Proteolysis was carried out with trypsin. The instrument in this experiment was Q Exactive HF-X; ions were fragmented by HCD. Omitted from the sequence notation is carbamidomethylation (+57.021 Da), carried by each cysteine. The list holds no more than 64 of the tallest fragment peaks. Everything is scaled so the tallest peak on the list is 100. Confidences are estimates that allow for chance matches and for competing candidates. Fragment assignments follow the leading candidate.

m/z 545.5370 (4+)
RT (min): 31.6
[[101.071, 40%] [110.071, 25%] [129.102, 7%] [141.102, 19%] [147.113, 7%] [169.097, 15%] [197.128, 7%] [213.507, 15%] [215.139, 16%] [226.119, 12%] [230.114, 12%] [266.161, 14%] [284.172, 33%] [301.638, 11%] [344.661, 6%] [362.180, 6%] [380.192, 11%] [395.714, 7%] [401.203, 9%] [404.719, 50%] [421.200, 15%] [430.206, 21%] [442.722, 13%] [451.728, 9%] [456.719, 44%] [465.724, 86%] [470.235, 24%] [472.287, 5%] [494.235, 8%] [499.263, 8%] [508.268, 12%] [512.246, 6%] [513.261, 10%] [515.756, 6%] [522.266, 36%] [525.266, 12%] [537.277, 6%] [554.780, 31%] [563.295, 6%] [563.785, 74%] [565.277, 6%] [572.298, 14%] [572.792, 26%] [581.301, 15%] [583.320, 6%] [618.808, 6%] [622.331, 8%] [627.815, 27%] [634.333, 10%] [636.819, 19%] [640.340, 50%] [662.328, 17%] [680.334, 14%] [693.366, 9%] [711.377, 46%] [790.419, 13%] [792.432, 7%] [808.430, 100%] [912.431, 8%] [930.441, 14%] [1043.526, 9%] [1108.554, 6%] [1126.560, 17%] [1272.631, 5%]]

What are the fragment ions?
147.113 -> y1; 284.172 -> y2; 470.235 -> y4; 583.320 -> y5; 640.340 -> y6; 711.377 -> y7; 808.430 -> y8; 404.719 -> y8 2+; 380.192 -> b3; 430.206 -> b7 2+; 930.441 -> b8; 465.724 -> b8 2+; 1043.526 -> b9; 522.266 -> b9 2+; 572.792 -> b10 2+; 1272.631 -> b11; 636.819 -> b11 2+; 129.102 -> y1-H2O; 266.161 -> y2-H2O; 622.331 -> y6-H2O; 693.366 -> y7-H2O; 790.419 -> y8-H2O; 395.714 -> y8-H2O 2+; 362.180 -> b3-H2O; 421.200 -> b7-H2O 2+; 912.431 -> b8-H2O; 456.719 -> b8-H2O 2+; 513.261 -> b9-H2O 2+; 1126.560 -> b10-H2O; 563.785 -> b10-H2O 2+; 627.815 -> b11-H2O 2+; 215.139 -> a2; 141.102 -> PA-CO internal; 169.097 -> PA internal; 197.128 -> VP internal; 226.119 -> PAG internal; 230.114 -> TQ internal; 525.266 -> PAGLGE internal; 101.071 -> Q immonium; 110.071 -> H immonium

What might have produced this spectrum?
ELHLDHNALTQVPAGLGEHK
How sure: 99%

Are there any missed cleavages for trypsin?
No site was missed.

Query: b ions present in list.
b3, b7, b8, b9, b10 and b11.